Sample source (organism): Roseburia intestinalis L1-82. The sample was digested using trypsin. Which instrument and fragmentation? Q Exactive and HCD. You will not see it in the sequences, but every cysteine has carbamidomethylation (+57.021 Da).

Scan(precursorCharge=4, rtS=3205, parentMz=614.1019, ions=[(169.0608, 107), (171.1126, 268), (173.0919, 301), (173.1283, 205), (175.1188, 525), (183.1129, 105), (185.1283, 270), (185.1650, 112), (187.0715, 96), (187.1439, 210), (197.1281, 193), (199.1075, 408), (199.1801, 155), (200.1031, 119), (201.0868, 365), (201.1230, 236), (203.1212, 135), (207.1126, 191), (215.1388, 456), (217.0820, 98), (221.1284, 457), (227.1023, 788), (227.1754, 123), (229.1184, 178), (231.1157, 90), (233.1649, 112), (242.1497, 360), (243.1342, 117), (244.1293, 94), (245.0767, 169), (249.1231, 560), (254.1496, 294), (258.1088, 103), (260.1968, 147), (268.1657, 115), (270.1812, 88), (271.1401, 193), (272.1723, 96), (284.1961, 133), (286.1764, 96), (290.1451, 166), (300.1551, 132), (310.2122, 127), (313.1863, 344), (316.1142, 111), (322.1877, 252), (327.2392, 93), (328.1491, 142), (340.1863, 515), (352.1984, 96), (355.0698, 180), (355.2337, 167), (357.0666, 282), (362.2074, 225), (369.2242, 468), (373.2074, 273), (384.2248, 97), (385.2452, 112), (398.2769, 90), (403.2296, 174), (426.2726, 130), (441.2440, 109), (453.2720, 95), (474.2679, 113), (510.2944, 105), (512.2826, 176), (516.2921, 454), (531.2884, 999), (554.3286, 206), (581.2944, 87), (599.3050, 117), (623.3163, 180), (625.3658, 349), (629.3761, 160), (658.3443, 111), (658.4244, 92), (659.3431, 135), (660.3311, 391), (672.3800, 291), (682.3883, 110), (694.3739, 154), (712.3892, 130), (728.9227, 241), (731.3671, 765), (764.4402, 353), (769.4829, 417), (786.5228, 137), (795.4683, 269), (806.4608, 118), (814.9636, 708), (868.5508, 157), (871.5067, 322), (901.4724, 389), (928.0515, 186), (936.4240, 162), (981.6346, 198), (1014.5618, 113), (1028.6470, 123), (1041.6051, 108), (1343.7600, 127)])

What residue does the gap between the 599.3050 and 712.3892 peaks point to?
Here the gap is 113.0842, a match for leucine or isoleucine (L/I) with its residue mass of 113.0841.

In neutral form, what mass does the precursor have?
M = (m/z − 1.00728) × 4 = 2452.378 Da.

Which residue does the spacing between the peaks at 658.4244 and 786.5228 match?
The two peaks differ by 128.0984; this matches lysine (K), residue mass 128.0950.

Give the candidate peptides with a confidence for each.
ASLTPEIITALDEALEKRELIK
Match confidence: confident
Competing matches: n/a

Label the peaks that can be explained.
- 814.96: y14^2
- 340.19: int(PEI)
- 764.44: y13^2
- 871.51: y15^2
- 254.15: b3-H2O
- 672.38: y11^2
- 373.21: b4
- 728.92: y12^2
- 187.14: y3^2
- 928.05: y16^2
- 694.37: b19^3
- 260.20: y2
- 328.15: int(TPE)
- 786.52: y6
- 300.16: int(ALD)
- 712.39: b7
- 1343.76: y11
- 1028.65: y8
- 599.31: b6
- 268.17: int(ITA-H2O)
- 316.11: int(DEA)
- 286.18: int(ITA)
- 453.27: int(PEII)
- 658.42: y5
- 581.29: b6-H2O